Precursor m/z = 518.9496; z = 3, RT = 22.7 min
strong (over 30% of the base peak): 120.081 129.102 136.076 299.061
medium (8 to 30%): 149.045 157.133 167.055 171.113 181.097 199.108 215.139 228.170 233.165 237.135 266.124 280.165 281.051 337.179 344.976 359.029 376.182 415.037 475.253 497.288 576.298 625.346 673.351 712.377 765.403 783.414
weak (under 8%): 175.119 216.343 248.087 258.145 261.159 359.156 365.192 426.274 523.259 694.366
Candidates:
* FIVHQSAVPTVKND [near certain]
Modifications: none
Error: +4.4 ppm
Backbone bonds with an ion: 10 of 13
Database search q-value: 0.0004
Measured neutral mass: 1553.827 Da
Cleavage: one end was not made by the enzyme
Fragment ions:
y2: 248.087
y3: 376.182
y4: 475.253
y5: 576.298
y6: 673.351
y6++: 337.179
b2: 261.159
b4: 497.288
b5: 625.346
b6: 712.377
b7: 783.414
y3-NH3: 359.156
b6-H2O: 694.366
b7-H2O: 765.403
a2: 233.165
int. SAV: 258.145
int. VHQ: 365.192
Imm-F: 120.081

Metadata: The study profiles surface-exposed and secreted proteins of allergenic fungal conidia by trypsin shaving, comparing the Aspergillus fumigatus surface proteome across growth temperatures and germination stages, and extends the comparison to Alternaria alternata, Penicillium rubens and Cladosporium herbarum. Live conidia washed in ammonium bicarbonate, shaved with trypsin for 5 min, filtered and dried; secreted proteins purified by C4 SPE and digested. Nano-RSLC C18 reversed-phase, Q Exactive Plus/HF, positive mode, Top10 DDA with HCD. Sample details: organism: Alternaria alternata; material: resting conidia. The proteins were cleaved with trypsin.